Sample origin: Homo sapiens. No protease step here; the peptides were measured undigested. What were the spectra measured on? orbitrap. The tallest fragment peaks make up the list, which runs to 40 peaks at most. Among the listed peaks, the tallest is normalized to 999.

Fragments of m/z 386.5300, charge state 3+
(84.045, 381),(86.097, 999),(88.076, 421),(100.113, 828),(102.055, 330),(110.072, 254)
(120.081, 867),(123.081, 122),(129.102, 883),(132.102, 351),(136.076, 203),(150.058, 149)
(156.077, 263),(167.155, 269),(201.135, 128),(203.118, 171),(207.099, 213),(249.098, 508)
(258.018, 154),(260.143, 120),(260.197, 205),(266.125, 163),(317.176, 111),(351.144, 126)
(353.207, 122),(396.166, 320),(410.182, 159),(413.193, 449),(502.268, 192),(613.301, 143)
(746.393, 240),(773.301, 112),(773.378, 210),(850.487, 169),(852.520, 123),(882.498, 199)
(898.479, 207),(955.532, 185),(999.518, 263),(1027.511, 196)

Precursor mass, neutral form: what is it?
1156.568 Da, the result of (m/z minus 1.00728) times 3.

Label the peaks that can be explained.
132.102 [y1 +L], 260.197 [y2 +K], 266.125 [b2 +QH], 413.193 [b3 +F], 207.099 [b3++], 502.268 [y4-NH3], 249.098 [b2-NH3], 396.166 [b3-NH3], 84.045 [E-H2O immonium], 86.097 [L/I immonium], 102.055 [E immonium], 110.072 [H immonium], 120.081 [F immonium]

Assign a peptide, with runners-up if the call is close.
QHFPEQMKL
Confidence in the match: 99%
Runners-up: none

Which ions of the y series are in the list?
y1 and y2.

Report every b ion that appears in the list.
b2 and b3.

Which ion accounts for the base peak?
What appears at m/z 86.097 is L/I immonium, namely the immonium ion of leucine or isoleucine.

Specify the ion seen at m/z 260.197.
m/z 260.197 is assigned as y2, that is, the last 2 residues (KL), charge 1+.